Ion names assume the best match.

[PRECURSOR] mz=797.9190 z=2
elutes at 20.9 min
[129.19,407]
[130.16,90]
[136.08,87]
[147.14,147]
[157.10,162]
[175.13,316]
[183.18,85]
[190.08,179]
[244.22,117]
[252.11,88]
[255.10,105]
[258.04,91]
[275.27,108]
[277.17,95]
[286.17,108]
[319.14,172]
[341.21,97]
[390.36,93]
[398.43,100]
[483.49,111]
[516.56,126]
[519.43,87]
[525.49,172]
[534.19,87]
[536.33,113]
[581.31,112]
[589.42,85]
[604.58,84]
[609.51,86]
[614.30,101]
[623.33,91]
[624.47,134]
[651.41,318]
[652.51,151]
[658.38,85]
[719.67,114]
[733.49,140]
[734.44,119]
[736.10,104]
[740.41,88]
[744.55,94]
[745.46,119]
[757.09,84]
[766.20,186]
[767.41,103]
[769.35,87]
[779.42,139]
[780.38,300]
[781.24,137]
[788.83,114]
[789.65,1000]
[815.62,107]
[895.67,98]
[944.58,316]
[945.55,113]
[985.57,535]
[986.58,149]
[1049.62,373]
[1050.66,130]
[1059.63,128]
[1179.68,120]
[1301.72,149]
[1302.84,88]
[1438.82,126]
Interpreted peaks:
- 175.13: y1
- 815.62: y7
- 944.58: y8
- 1059.63: y9
- 1301.72: y11
- 1438.82: y12
- 536.33: b4
- 651.41: b5
- 780.38: b6
- 1179.68: b10
- 157.10: y1-H2O
- 286.17: y2-NH3
- 277.17: b2-NH3
- 390.36: b3-NH3
- 129.19: a1
- 623.33: a5
- 788.83: parent-H2O^2
- 652.51: b5+i
- 781.24: b6+i
- 945.55: y8+i
- 1302.84: y11+i
Putative peptide: RHLEDENATLLQR 99%
Modifications: none | Elemental formula: C66H111N23O23 | Error: +0.7 ppm | Matched intensity: 36% | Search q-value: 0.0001 | Protein: Uncharacterized protein (A0A913XQA7) | Protein positions: 484-496 | Organism: Exaiptasia diaphana

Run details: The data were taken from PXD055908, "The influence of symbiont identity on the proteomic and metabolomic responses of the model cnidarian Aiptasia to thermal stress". Source organism: Exaiptasia diaphana. Sample details: material: host tissue fraction (symbionts removed). The proteins had been digested by trypsin. Run on Orbitrap Fusion Lumos, fragmented with HCD. MS2 resolution: low (0.5 m/z tolerance).